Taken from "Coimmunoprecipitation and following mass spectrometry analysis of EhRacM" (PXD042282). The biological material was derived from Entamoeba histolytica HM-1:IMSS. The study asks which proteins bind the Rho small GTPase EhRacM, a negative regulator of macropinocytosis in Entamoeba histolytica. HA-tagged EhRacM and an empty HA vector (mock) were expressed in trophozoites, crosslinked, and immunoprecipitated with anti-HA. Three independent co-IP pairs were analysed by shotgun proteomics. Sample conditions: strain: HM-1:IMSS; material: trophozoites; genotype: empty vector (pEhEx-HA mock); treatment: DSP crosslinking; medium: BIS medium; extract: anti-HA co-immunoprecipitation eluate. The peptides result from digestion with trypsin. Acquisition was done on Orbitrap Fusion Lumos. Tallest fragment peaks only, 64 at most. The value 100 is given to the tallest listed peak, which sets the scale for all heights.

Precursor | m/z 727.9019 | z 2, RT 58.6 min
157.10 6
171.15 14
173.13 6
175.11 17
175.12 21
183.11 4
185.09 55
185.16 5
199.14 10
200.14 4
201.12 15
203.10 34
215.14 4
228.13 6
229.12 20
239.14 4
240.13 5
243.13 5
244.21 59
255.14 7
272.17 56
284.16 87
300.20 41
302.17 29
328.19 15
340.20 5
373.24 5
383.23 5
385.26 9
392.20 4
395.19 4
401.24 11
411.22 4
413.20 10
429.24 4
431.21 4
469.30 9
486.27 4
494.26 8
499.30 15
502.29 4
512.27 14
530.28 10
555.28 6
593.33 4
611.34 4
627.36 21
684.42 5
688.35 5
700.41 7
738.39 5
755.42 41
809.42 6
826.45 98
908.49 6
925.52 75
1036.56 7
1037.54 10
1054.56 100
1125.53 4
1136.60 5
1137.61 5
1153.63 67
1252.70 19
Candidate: TTVVEVAQQNLPR, 0.99
Modified residues: none
Chemical formula: C62H107N19O21
Theoretical neutral mass: 1453.7889 Da
Mass error: +0.2 ppm
Intensity explained: 82%
Bond coverage: 11 of 12
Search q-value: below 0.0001
Precursor neutral mass: 1453.789 Da
Annotated peaks: 1054.56 y9, 826.45 y7, 284.16 b3-H2O, 925.52 y8, 1153.63 y10, 272.17 y2, 185.09 b2-H2O, 755.42 y6, 203.10 b2, 302.17 b3, 175.12 y1, 627.36 y5, 229.12 internal VE, 1252.70 y11, 175.11 a2, 201.12 internal TV, 499.30 y4, 328.19 internal VVE, 171.15 internal VV-CO, 512.27 b5-H2O, 401.24 b4, 1037.54 y9-NH3, 199.14 internal VV, 530.28 b5, 385.26 y3, 255.14 y2-NH3, 1036.56 y9-H2O, 173.13 internal TV-CO, 809.42 y7-NH3, 908.49 y8-NH3, 228.13 internal NL, 383.23 b4-H2O, 738.39 y6-NH3, 373.24 a4, 1137.61 y10-NH3 M+1, 1136.60 y10-NH3, 183.11 internal TV-H2O, 611.34 b6-H2O, 200.14 internal NL-CO, 502.29 a5, 429.24 internal TVVE